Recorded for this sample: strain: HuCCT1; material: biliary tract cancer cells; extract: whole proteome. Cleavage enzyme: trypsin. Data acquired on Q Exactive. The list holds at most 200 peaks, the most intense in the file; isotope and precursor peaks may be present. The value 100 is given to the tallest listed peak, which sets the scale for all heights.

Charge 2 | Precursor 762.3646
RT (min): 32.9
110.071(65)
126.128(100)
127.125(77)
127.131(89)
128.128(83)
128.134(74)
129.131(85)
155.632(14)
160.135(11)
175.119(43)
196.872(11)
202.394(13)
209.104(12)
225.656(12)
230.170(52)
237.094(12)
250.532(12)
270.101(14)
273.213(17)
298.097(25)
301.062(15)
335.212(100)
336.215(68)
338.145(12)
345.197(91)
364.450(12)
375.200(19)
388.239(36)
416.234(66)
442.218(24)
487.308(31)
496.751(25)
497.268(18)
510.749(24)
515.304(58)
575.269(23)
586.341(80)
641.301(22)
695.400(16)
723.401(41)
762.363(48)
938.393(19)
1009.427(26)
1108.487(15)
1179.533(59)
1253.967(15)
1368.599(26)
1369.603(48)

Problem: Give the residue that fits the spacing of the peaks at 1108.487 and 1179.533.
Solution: Measured gap 71.046 versus residue mass 71.037: a match to alanine (A).

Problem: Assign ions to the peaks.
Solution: 110.071 immonium H, 126.128 tag reporter, 127.125 tag reporter, 127.131 tag reporter, 128.128 tag reporter, 128.134 tag reporter, 129.131 tag reporter, 175.119 y1, 209.104 internal-AH, 230.170 cleaved tag, 270.101 internal-HC[Carbamidomethyl]-CO, 298.097 internal-HC[Carbamidomethyl], 338.145 internal-HEA, 345.197 b1, 375.200 y3, 388.239 a2, 416.234 b2, 442.218 b6^2+, 487.308 a3, 510.749 b7^2+, 515.304 b3, 575.269 b8^2+, 586.341 b4, 641.301 y5, 695.400 a5, 723.401 b5, 762.363 prec^2+, 938.393 y7, 1009.427 y8, 1108.487 y9, 1179.533 y10

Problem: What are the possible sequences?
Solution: {"[TMT6plex]-DAVAHC[Carbamidomethyl]HEAER": "very strong, 99%"}

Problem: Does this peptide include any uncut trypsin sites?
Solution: It has none.

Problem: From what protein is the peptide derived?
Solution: RANBP2-like and GRIP domain-containing protein 5/6 (RGPD5, Q99666), residues 183 to 193 (shared; other genes: 2).

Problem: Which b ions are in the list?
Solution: b1, b2, b3, b4, b5, b6, b7 and b8.